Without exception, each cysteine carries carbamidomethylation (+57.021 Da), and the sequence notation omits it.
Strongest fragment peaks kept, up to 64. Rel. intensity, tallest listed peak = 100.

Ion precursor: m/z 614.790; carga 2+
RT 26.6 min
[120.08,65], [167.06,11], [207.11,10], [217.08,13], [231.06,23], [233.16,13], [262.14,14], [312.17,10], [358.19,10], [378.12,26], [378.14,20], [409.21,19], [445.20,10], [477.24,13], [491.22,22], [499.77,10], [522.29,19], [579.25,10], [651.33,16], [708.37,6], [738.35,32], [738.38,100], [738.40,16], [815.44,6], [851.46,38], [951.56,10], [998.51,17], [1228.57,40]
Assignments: 262.14 [y2 +DK]; 409.21 [y3 +F]; 522.29 [y4 +L]; 651.33 [y5 +E]; 738.38 [y6 +S]; 851.46 [y7 +I]; 998.51 [y8 +F]; 499.77 [y8(2+)]; 231.06 [b2 +DD]; 378.12 [b3 +F]; 491.22 [b4 +I]; 1228.57 [precursor]; 217.08 [int(SE)]; 477.24 [int(FISE)]; 120.08 [immonium F]
Peptide: DDFISELFDK (prob. 99%)
Explained intensity: 73%; Backbone bonds with an ion: 7 of 9; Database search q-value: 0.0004; Order not fixed by the main ion series: D9-K10

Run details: Conditions of this sample: organism: Mycobacterium bovis BCG; medium: Sauton medium; extract: SDS-PAGE gel band, in-gel trypsin digest. Peptides were produced with trypsin as the protease. Spectrometer: TripleTOF 5600.